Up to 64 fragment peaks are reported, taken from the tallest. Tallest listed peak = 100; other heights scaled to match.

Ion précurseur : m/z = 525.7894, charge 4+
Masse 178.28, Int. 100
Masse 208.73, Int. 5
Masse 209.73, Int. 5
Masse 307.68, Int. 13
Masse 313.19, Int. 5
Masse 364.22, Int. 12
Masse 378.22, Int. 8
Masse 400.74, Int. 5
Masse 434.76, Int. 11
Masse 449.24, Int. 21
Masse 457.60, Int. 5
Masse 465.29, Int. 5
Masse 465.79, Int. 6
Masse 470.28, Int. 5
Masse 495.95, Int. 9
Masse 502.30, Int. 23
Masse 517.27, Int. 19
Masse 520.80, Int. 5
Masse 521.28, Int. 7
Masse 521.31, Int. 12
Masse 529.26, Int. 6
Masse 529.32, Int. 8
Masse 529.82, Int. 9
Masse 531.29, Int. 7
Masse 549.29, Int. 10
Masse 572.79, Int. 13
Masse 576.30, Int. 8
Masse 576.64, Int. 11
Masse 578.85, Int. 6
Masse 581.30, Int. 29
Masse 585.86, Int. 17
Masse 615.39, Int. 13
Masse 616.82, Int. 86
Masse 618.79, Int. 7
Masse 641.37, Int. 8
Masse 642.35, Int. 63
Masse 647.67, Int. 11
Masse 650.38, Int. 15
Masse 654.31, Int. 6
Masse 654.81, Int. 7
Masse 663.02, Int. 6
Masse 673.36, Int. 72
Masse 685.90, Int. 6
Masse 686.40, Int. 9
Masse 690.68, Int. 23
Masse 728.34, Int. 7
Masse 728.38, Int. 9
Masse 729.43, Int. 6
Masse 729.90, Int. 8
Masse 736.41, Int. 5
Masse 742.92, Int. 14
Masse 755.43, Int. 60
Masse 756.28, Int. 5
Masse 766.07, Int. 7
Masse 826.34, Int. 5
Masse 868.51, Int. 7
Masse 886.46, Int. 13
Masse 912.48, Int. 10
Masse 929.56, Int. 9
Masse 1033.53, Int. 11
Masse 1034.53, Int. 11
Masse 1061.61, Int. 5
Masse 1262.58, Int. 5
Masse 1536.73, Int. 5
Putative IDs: {"LDKGEVIIAQFTEHTSAIK": 0.90}
Elemental formula: C94H154N24O30 | Explained intensity: 49% | Bonds covered: 7 of 18 | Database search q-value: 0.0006 | From protein: Transcription attenuation protein MtrB (mtrB, P19466) | Location: 38-56 | Taxon: Bacillus subtilis | Residues whose order the peaks leave open: D2-V6, T12-K19
Assignments: 616.82 [y11(2+)], 673.36 [y12(2+)], 642.35 [b6], 755.43 [b7], 581.30 [y10(2+)], 449.24 [y12(3+)], 517.27 [y9(2+)], 886.46 [y8], 572.79 [y10-NH3(2+)], 1034.53 [y9+i], 434.76 [b8(2+)], 1033.53 [y9], 378.22 [b7(2+)], 729.90 [y13(2+)], 868.51 [b8], 521.28 [precursor-H2O(4+)], 663.02 [y18(3+)], 313.19 [int(IAQ)], 470.28 [b9(2+)]

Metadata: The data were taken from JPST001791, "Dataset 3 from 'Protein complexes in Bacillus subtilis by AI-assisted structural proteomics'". This one is from Bacillus subtilis subsp. subtilis str. 168. Experimental condition: strain: 168; material: cells, soluble proteome; treatment: in-cell crosslinking with DSSO; extract: crosslinked peptides enriched by cation exchange and size exclusion chromatography. Proteolytic enzyme: trypsin. Analysis was carried out on Orbitrap Fusion Lumos.